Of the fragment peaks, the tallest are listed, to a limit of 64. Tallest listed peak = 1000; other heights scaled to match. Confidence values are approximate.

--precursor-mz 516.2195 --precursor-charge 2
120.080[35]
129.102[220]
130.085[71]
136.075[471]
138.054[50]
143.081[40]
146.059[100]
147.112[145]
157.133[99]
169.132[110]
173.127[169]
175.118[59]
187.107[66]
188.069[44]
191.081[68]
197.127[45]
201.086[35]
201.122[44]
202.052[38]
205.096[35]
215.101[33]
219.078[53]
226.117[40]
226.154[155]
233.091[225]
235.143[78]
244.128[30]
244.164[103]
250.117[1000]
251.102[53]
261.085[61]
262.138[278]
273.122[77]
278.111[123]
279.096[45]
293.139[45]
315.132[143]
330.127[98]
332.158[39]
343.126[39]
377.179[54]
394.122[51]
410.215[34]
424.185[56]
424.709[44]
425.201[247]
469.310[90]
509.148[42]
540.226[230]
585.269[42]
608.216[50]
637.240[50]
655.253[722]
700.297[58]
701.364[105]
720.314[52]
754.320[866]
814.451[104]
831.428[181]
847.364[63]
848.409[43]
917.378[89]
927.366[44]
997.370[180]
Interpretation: NYVDDYDK
Confidence in the match: 99%
Other candidates: none
PTMs: none
Formula: C45H62N10O18
Precursor error: +0.1 ppm
Cleavages seen: 7 of 7
Specificity: one end was not made by the enzyme
Ion assignments:
| m/z | ion |
|---|---|
| 129.10 | y1-18 |
| 130.09 | y1-17 |
| 136.08 | immonium Y |
| 147.11 | y1 |
| 187.11 | int. VD-28 |
| 215.10 | int. VD |
| 244.13 | y2-18 |
| 250.12 | a2 |
| 251.10 | int. DY-28 |
| 261.09 | b2-17 |
| 262.14 | y2 |
| 278.11 | b2 |
| 279.10 | int. DY |
| 330.13 | int. VDD |
| 377.18 | b3 |
| 394.12 | int. DDY |
| 425.20 | y3 |
| 509.15 | int. DDYD |
| 540.23 | y4 |
| 637.24 | y5-18 |
| 655.25 | y5 |
| 754.32 | y6 |
| 917.38 | y7 |

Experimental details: The biological source of the sample is Arabidopsis thaliana. Conditions of this sample: strain: Col-0; extract: anti-YFP co-immunoprecipitate. The protease here was trypsin. Acquisition instrument: Q Exactive. Processing: isotope clusters collapsed and converted to charge 1; other peaks left as measured.